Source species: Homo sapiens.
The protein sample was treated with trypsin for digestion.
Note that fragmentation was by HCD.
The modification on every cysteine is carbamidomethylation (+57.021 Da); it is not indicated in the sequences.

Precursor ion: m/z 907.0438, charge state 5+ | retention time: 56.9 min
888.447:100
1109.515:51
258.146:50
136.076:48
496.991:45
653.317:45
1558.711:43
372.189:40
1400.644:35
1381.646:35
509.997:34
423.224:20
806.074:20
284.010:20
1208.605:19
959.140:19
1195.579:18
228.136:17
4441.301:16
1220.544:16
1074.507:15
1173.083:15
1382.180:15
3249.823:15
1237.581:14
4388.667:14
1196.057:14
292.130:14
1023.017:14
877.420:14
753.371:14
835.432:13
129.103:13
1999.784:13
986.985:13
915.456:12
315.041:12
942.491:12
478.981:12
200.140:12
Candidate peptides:
#1 SGINPFDSQEAKPYKNDPEILAMTNLVSAYQNNDITEFEK, probability 60%
#2 something else, probability 40%
Observed mass: 4530.183 Da
Identified fragments: 423.224 = y3+ +FEK | 653.317 = y5+ +TE | 1109.515 = y9+ | 1237.581 = y10+ +Q | 1400.644 = y11+ +Y | 1558.711 = y13+ +SA | 258.146 = b3+ +SGI | 372.189 = b4+ +N | 129.103 = y1-H2O+ | 1220.544 = y10-NH3+ | 877.420 = y15-NH3++ | 136.076 = Y immonium